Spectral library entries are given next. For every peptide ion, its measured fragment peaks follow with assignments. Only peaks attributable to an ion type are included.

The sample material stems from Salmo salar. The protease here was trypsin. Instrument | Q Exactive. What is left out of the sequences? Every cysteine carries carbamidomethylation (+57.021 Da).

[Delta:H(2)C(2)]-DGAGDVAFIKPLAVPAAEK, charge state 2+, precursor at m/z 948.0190
169.097	7	int(PA)
199.071	17	b(2)
240.134	17	int(PAA)
258.144	9	y(2)-H2O
270.108	19	b(3)
282.181	12	int(PLA)
327.129	11	b(4)
347.193	11	y(3)
369.177	17	int(PAAE)
381.250	10	int(PLAV)
424.146	6	b(5)-H2O
442.157	100	b(5)
497.273	5	y(5)-H2O
513.233	7	a(6)
515.282	77	y(5)
541.225	46	b(6)
594.253	5	b(7)-H2O
612.262	52	b(7)
685.383	6	y(7)
741.314	2	b(8)-H2O
759.333	13	b(8)
798.472	2	y(8)
872.408	2	b(9)
877.496	8	y(18)++
895.524	39	y(9)
1023.620	19	y(10)
1097.556	1	b(11)
1136.706	10	y(11)
1283.765	9	y(12)
1354.802	8	y(13)
1380.746	2	b(14)
Match confidence: 0.90

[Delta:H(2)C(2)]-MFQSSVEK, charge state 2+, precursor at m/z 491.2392
158.064	28	b(1)
258.145	46	y(2)-H2O
276.157	32	y(2)
277.137	100	a(2)
305.131	44	b(2)
375.223	26	y(3)
433.189	27	b(3)
462.258	21	y(4)
549.288	53	y(5)
659.336	23	y(6)-H2O
660.322	60	y(6)-NH3
677.345	48	y(6)
824.412	24	y(7)
Match confidence: 0.85

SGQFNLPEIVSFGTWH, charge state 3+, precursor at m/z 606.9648
156.077	97	y(1)
159.092	31	Imm-W
199.107	17	int(PE-CO)
207.112	35	int(SF-CO)
227.103	50	int(PE)
235.108	31	int(SF)
262.119	17	int(FN)
273.120	17	b(3)
340.186	18	int(LPE)
342.155	48	y(2)
443.200	14	y(3)
482.218	13	y(4)-H2O
500.235	58	y(4)
534.230	10	b(5)
630.292	42	b(6)-NH3
647.304	100	b(6)
734.323	51	y(6)
833.389	20	y(7)
873.420	45	b(8)
Match confidence: 0.99